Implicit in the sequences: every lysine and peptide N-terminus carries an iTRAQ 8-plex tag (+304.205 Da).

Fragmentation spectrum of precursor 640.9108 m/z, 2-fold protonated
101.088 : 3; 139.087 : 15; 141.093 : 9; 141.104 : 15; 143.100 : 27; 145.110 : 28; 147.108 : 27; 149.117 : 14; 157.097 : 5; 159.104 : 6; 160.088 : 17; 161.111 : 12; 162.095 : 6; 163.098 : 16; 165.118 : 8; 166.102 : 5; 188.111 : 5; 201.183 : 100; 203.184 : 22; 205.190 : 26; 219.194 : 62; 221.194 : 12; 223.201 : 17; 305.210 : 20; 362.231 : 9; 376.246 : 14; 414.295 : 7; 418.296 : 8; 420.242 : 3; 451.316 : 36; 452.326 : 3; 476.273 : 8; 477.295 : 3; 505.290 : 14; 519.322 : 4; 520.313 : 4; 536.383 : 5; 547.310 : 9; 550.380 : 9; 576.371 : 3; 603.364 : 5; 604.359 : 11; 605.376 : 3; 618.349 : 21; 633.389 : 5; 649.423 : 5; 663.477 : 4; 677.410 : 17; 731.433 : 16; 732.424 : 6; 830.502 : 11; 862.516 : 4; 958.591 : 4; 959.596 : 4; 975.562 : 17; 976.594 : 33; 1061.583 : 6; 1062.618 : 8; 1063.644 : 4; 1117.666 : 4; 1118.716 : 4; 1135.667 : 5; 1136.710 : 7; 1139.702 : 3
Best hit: GNAAIVK [very high, 99%]
Explained intensity: 18%
Bond coverage: 6 of 6
Measured neutral mass: 1279.807 Da
Residues the ladder does not order: none
Explained peaks: 451.316 [y1], 550.380 [y2], 663.477 [y3], 362.231 [b1], 476.273 [b2], 547.310 [b3], 618.349 [b4], 731.433 [b5], 830.502 [b6], 519.322 [a3], 305.210 [cleaved tag]

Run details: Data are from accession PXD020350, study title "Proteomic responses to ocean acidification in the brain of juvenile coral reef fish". The sample analysed here came from Acanthochromis polyacanthus. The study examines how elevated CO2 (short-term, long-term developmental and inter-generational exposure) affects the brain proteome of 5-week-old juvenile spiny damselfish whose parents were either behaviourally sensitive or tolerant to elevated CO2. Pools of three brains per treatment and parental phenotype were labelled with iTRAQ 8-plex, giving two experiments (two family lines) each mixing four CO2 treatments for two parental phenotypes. Conditions of this sample: material: whole brain; time: juvenile, 5 weeks old; extract: protein, tryptic peptides, SCX fractionated; mixed channels: control and elevated CO2 (short-term, long-term, inter-generational) for sensitive and tolerant parental phenotypes. Enzyme used for proteolysis: trypsin. What were the spectra measured on? Q Exactive HF.